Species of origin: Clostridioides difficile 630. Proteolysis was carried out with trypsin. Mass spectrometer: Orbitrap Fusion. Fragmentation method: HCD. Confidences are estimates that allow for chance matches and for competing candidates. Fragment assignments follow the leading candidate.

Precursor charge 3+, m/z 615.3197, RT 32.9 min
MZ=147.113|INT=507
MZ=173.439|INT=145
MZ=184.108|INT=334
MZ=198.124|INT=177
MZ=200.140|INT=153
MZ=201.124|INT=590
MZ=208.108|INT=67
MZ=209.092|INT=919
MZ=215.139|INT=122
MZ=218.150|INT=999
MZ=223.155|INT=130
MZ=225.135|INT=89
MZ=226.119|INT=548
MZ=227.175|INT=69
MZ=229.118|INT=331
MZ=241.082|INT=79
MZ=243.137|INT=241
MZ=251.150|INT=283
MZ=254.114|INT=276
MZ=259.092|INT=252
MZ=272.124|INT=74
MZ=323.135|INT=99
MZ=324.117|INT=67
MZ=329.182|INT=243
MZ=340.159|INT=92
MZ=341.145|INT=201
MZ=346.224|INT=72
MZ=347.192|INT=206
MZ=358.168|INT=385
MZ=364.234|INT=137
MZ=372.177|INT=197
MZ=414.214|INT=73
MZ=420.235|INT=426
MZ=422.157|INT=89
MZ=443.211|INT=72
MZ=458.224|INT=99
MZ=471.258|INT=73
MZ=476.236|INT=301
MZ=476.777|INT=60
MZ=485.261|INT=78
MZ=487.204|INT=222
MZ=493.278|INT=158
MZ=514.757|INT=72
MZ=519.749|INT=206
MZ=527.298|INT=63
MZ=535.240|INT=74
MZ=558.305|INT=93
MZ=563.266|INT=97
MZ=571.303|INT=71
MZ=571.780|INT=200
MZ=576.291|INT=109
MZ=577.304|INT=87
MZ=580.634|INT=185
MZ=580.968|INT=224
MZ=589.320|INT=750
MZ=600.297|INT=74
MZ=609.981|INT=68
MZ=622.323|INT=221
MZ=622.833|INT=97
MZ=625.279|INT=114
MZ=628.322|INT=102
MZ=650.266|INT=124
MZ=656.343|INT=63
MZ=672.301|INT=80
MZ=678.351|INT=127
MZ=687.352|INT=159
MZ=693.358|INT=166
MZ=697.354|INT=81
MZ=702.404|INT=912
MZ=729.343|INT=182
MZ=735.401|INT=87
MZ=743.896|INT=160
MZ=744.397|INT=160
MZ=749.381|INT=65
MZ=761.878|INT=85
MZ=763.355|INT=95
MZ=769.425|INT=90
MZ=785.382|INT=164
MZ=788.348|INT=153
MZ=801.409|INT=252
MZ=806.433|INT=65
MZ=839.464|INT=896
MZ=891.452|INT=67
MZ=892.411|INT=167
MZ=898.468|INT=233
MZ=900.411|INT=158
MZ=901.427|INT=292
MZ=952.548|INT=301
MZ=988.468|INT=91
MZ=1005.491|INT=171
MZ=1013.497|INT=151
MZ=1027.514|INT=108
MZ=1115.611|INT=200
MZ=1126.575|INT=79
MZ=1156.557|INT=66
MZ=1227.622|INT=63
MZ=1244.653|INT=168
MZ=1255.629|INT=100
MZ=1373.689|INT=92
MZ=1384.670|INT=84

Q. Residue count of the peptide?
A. Peptide length = 15 residues.

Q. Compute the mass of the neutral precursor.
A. In daltons, 1842.937, from (m/z − 1.00728) × 3.

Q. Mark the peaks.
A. y1+ = 147.11, y2-H2O+ = 200.14, y2-NH3+ = 201.12, y2+ = 218.15, internal LH-CO = 223.16, b2-H2O+ = 225.14, b2-NH3+ = 226.12, internal LL = 227.18, internal DL = 229.12, internal EE-H2O = 241.08, internal LH = 251.15, internal EE = 259.09, y3-H2O+ = 329.18, b3-H2O+ = 340.16, b3-NH3+ = 341.15, y3+ = 347.19, internal LHL = 364.23, internal LEE = 372.18, internal YLH = 414.21, y7++ = 420.24, internal EEY = 422.16, internal LEEA = 443.21, y4-H2O+ = 458.22, b4+ = 471.26, y4+ = 476.24, y8++ = 476.78, internal LLEE = 485.26, internal DLEE = 487.20, internal HLLE = 493.28, internal YLHL = 527.30, internal LEEY = 535.24, y9++ = 558.31, b9-NH3++ = 563.27, b9++ = 571.78, y14+++ = 577.30, y5+ = 589.32, b5+ = 600.30, y10++ = 622.83, b10++ = 628.32, y11-H2O++ = 678.35, y11++ = 687.35, y6+ = 702.40, b6+ = 729.34, y12++ = 743.90, y12++ isotope = 744.40, b12++ = 749.38, y13++ = 801.41, y7+ = 839.46, b7+ = 892.41, y8+ = 952.55, b8-NH3+ = 988.47, b8+ = 1005.49, y9+ = 1115.61, y10-NH3+ = 1227.62, y10+ = 1244.65, b10+ = 1255.63, y11+ = 1373.69

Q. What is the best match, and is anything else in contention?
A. NKDLEEYLHLLEEAK
Chance of being right: 99%